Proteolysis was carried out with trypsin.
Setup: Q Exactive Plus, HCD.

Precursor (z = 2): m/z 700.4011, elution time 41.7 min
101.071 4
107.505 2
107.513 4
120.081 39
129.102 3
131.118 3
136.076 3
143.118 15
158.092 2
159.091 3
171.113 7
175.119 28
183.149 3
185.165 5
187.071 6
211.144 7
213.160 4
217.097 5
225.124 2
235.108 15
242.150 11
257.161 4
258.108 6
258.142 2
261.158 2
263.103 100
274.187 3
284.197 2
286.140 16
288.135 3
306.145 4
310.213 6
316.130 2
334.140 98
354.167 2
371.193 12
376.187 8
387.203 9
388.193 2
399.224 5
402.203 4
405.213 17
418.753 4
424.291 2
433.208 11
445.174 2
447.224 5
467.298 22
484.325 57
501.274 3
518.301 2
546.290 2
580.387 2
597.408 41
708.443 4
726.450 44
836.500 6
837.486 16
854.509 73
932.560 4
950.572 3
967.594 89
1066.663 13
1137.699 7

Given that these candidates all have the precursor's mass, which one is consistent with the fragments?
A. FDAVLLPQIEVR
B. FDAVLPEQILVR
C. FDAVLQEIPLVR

The answer is C. Match counts for b and y ions: 10 for A, 10 for B and 13 for C.

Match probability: 99%
Fragment matches:
175.119	y1
274.187	y2
484.325	y4
597.408	y5
726.450	y6
854.509	y7
967.594	y8
1066.663	y9
1137.699	y10
263.103	b2
334.140	b3
433.208	b4
546.290	b5
158.092	y1-NH3
257.161	y2-NH3
467.298	y4-NH3
580.387	y5-NH3
708.443	y6-H2O
836.500	y7-H2O
837.486	y7-NH3
418.753	y7-H2O++
950.572	y8-NH3
316.130	b3-H2O
235.108	a2
306.145	a3
405.213	a4
518.301	a5
143.118	internal AV-CO
171.113	internal AV
183.149	internal IP-CO
185.165	internal VL-CO
187.071	internal DA
211.144	internal IP
213.160	internal VL
242.150	internal LQ
258.108	internal QE
284.197	internal AVL
286.140	internal DAV
310.213	internal PLV
371.193	internal LQE
399.224	internal DAVL
101.071	Imm-Q
120.081	Imm-F